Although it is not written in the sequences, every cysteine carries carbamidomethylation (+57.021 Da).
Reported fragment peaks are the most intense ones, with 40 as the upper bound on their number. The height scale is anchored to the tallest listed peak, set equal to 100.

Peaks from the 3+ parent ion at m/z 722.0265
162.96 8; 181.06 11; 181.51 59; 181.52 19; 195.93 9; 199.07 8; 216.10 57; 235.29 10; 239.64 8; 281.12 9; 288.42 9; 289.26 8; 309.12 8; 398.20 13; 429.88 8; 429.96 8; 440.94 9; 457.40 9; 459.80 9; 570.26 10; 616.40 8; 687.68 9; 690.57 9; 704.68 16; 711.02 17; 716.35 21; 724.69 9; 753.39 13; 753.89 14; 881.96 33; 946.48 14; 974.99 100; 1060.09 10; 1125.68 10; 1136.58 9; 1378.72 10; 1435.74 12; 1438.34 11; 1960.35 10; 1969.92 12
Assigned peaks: 1136.58 -> y8 | 753.39 -> y13^2 | 881.96 -> y16^2 +GTV | 946.48 -> y17^2 +E | 974.99 -> y18^2 +G | 216.10 -> b2 +SQ | 199.07 -> b2-NH3 | 716.35 -> precursor-NH3^3 | 753.89 -> y13^2+i
Ranking:
- SQGEGTVAGGLAEWRELFEK	0.90
Modifications: none | Elemental formula: C95H146N26O32 | Monoisotopic mass: 2163.0596 Da | Share of listed intensity explained: 42% | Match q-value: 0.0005 | Observed mass: 2163.058 Da | Stretches of unproven order: S1-Q2, G5-V7, A8-A12, E13-K20

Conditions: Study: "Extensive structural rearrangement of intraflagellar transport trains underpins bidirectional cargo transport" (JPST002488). Origin (species): Chlamydomonas reinhardtii. Sample details: strain: CC-4422 (dhc1b-3, mt+); genotype: dhc1b-3 temperature-sensitive dynein-2 heavy chain mutant; material: cilia; treatment: 34 °C for 10 hours, in situ DSSO cross-linking; medium: Tris-acetate-phosphate (TAP); extract: DSSO cross-linked peptides, size exclusion chromatography fraction; fraction: SEC C4. Digestion was done with trypsin. The instrument in this experiment was Orbitrap Eclipse.